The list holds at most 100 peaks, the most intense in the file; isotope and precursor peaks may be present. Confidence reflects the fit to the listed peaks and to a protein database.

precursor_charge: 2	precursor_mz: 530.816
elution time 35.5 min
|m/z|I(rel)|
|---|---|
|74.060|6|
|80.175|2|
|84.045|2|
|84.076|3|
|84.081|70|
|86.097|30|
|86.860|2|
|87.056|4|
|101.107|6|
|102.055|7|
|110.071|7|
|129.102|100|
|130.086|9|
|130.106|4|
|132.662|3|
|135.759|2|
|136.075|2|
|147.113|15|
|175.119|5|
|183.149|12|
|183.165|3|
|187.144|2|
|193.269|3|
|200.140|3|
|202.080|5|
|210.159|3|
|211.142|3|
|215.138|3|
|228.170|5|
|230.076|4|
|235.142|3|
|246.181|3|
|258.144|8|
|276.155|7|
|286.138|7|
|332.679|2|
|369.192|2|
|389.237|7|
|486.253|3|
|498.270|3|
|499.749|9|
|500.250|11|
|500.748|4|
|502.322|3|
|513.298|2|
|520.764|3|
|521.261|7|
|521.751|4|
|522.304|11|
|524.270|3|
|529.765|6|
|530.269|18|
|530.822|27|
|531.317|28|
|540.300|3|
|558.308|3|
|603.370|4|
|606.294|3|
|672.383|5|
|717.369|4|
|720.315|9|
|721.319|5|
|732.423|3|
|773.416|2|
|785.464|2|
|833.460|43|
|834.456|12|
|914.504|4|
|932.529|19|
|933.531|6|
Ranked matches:
1. KVTETLLEK - 0.99
Formula: C47H85N11O16 | Intensity explained: 62% | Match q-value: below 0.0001 | Source protein: 3-ketoacyl-(Acyl-carrier-protein) reductase (fabG, A0ABM5LZX1) | Precursor neutral mass: 1059.617 Da | Residues whose order the peaks leave open: T3-E4
Marked peaks:
y1 147.113
y2 276.155
y3 389.237
y4 502.322
y5 603.370
y7 833.460
y8 932.529
b2 228.170
b6 672.383
b7 785.464
b8 914.504
y1-H2O 129.102
y1-NH3 130.086
y2-H2O 258.144
b2-H2O 210.159
b2-NH3 211.142
a1 101.107
precursor-NH3^2 522.304
T immonium 74.060
E-H2O immonium 84.045
K-NH3 immonium 84.081
L/I immonium 86.097
E immonium 102.055
y1-H2O+i 130.106
y7+i 834.456
y8+i 933.531

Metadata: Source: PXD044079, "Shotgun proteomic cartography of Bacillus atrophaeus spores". The biological material was derived from Bacillus atrophaeus ATCC 9372. The sample: strain: ATCC 9372; material: spores; extract: SDS-PAGE single band, trypsin digest. The peptides result from digestion with trypsin. Run on Q Exactive HF.